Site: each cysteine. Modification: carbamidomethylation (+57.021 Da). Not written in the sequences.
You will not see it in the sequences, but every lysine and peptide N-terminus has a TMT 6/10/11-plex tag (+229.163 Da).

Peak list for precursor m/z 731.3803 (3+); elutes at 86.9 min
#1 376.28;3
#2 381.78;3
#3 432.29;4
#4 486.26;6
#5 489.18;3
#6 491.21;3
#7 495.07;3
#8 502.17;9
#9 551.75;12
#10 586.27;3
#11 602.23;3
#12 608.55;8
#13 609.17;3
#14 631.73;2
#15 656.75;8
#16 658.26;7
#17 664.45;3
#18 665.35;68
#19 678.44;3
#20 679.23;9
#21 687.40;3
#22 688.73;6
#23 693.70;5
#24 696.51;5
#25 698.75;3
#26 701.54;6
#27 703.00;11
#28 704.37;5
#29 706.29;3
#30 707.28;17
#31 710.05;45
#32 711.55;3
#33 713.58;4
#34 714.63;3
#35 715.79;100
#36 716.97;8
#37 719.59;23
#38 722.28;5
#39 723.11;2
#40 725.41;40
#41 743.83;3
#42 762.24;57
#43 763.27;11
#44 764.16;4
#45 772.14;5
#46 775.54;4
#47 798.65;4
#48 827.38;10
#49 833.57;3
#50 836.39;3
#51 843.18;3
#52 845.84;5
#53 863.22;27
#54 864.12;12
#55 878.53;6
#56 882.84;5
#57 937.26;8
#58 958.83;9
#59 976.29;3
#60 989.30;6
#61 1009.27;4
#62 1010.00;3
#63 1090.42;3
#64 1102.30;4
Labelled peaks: y4+ (502.17) | y6+ +PY (762.24) | y7+ +T (863.22) | y9+ +NL (1090.42) | y10++ +L (602.23) | b7+ (989.30) | b8++ +L (551.75) | b11++ +NLT (715.79) | b13++ +PY (845.84) | b10-H2O++ or b10-NH3++ (656.75) | b10++ or y5+ (665.35) | b11-H2O++ or b11-NH3++ (707.28) | parent-H2O+++ (725.41) | y6+ M+1 (763.27) | y7+ M+1 (864.12)
Plausible peptides:
1. NQDDSSLLNLTPYPMVR, 90%
Monoisotopic mass: 2191.1146 Da
Matched intensity: 57%
Cleavages seen: 5 of 16
From protein: Regulator of G-protein signaling 7-binding protein (Rgs7bp, Q8BQP9)
Protein positions: 226-242

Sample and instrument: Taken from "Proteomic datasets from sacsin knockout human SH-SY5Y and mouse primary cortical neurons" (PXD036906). In terms of species, the sample is from Mus musculus. The proteins had been digested by trypsin. Fragmentation = CID. Expect fragment mass errors of up to 0.5 m/z.